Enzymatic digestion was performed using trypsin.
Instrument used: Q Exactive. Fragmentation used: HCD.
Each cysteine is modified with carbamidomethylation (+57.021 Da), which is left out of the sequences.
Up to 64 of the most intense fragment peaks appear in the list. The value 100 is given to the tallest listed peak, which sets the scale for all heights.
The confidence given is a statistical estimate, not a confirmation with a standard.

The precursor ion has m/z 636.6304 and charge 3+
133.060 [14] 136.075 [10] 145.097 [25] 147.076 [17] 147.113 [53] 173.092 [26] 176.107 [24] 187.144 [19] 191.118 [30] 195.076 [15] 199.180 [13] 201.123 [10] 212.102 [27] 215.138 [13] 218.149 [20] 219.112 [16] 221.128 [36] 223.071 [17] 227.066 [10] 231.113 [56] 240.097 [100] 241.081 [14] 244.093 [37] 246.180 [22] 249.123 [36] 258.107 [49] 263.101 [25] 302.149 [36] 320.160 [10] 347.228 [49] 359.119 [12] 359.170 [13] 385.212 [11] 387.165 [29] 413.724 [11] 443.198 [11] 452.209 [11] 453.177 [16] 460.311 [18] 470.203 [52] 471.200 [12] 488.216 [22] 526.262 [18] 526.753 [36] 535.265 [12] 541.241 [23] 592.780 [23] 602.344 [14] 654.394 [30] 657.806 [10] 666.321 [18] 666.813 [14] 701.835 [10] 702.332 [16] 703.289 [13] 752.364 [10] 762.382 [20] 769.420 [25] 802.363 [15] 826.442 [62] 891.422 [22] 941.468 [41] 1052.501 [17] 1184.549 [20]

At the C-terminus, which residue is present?
It is lysine (K).

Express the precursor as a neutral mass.
The value is 1906.869 Da, the product of (m/z − 1.00728) and 3.

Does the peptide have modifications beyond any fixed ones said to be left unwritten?
Yes. The peptide carries the following: deamidation on N11.

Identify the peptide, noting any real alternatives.
EQFTAFDQDGN(deam)GHITVK
Posterior probability: 99%
Other candidates: none in contention

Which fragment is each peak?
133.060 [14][?] 136.075 [10][?] 145.097 [25][internal TA-CO] 147.076 [17][?] 147.113 [53][y1] 173.092 [26][internal TA] 176.107 [24][?] 187.144 [19][internal IT-CO] 191.118 [30][internal AF-CO] 195.076 [15][?] 199.180 [13][?] 201.123 [10][internal TV] 212.102 [27][?] 215.138 [13][internal IT] 218.149 [20][?] 219.112 [16][internal AF] 221.128 [36][internal FT-CO] 223.071 [17][?] 227.066 [10][?] 231.113 [56][internal FT-H2O] 240.097 [100][b2-H2O] 241.081 [14][b2-NH3] 244.093 [37][internal DQ] 246.180 [22][y2] 249.123 [36][internal FT] 258.107 [49][b2] 263.101 [25][internal FD] 302.149 [36][internal FTA-H2O] 320.160 [10][internal FTA] 347.228 [49][y3] 359.119 [12][internal DQD] 359.170 [13][?] 385.212 [11][y7^2] 387.165 [29][b3-H2O] 413.724 [11][y8^2] 443.198 [11][?] 452.209 [11][?] 453.177 [16][?] 460.311 [18][y4] 470.203 [52][?] 471.200 [12][?] 488.216 [22][b4-H2O] 526.262 [18][y10-H2O^2] 526.753 [36][y10-NH3^2] 535.265 [12][y10^2] 541.241 [23][?] 592.780 [23][y11^2] 602.344 [14][?] 654.394 [30][y6] 657.806 [10][y12-NH3^2] 666.321 [18][y12^2] 666.813 [14][?] 701.835 [10][y13^2] 702.332 [16][y13^2 iso1] 703.289 [13][?] 752.364 [10][y14^2] 762.382 [20][?] 769.420 [25][y7] 802.363 [15][?] 826.442 [62][y8] 891.422 [22][?] 941.468 [41][y9] 1052.501 [17][y10-NH3] 1184.549 [20][y11]

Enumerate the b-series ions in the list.
b2.

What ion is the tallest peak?
m/z 240.097 corresponds to b2-H2O, i.e. the first 2 residues (EQ), charge 1+ after loss of water.

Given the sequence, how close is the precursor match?
The error is -0.2 ppm relative to the theoretical m/z of 636.6305.

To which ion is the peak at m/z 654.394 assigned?
m/z 654.394, ion y6, the last 6 residues (GHITVK), charge 1+.